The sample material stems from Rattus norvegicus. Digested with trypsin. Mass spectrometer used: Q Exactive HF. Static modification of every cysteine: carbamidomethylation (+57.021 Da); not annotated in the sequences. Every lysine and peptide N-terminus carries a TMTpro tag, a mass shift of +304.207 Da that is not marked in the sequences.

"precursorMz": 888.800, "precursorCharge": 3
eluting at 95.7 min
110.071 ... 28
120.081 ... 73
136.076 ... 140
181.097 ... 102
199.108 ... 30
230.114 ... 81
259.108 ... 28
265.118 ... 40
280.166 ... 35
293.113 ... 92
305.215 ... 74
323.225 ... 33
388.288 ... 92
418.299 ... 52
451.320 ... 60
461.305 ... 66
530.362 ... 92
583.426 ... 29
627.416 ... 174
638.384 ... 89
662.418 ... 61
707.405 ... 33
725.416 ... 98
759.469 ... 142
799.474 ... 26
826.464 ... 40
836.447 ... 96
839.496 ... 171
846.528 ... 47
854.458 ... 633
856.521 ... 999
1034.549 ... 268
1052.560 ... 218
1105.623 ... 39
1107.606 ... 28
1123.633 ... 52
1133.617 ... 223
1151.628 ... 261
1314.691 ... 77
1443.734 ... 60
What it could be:
1. LGYSEPTVYEFSMPPKPN (99%)
Modified residues: only the fixed ones; Chemical formula: C111[13C]14H188N22[15N]4O35S; Intensity explained: 90%; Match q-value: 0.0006; Protein match: Neural cell adhesion molecule 2 (Ncam2, Q6RKB3); Location: 672-689; Neutral mass: 2663.378 Da; Peptide ends: one end was not made by the enzyme; Order taken from the database: G2-Y3, P6-T7, F11-M13, P17-N18
Assignments: y2 (230.114), y3 (662.418), y4 (759.469), y5 (856.521), b1 (418.299), b3 (638.384), b4 (725.416), b5 (854.458), b7 (1052.560), b8 (1151.628), b9 (1314.691), b10 (1443.734), y5-NH3 (839.496), b4-H2O (707.405), b5-H2O (836.447), b7-H2O (1034.549), b8-H2O (1133.617), a5 (826.464), a8 (1123.633), int PT-H2O (181.097), int PT (199.108), int YE-CO (265.118), int YE (293.113), int PK (530.362), int PPK (627.416), imm. F (120.081), imm. Y (136.076), cleaved tag (305.215)